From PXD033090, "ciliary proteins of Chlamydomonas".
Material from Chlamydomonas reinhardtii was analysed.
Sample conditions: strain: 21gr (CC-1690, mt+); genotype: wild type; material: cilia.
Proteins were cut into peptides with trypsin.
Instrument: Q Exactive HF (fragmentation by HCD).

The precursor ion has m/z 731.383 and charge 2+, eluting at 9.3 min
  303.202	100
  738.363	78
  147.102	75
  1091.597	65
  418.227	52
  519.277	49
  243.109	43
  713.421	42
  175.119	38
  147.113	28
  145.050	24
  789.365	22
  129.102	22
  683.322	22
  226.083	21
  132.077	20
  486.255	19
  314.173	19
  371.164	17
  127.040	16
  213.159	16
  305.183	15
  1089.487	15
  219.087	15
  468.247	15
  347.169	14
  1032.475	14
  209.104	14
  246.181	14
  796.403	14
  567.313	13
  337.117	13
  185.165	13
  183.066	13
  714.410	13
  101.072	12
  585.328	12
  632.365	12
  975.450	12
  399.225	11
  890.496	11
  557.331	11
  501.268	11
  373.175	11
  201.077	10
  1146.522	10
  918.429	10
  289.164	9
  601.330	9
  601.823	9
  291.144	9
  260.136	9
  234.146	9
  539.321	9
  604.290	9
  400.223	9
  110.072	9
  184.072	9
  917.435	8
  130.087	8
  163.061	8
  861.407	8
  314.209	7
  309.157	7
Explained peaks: y1 +R (175.12), y2 +N (289.16), y5 +HQE (683.32), y6 +I (796.40), y9 +PVV (1091.60), b2 +NQ (243.11), b3 +Q (371.16), y10-H2O++ (601.33), y10-NH3++ (601.82), b2-NH3 (226.08), immonium Q (101.07), immonium H (110.07)
Call: NQQPVVIHQENR (99%)
PTMs: none
Elemental formula: C61H100N22O20
Intensity explained: 21%
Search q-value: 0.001
Protein: Ion transport domain-containing protein (CHLRE_10g434600v5, A0A2K3DA34)
Taxon: Chlamydomonas reinhardtii
Measured neutral mass: 1460.751 Da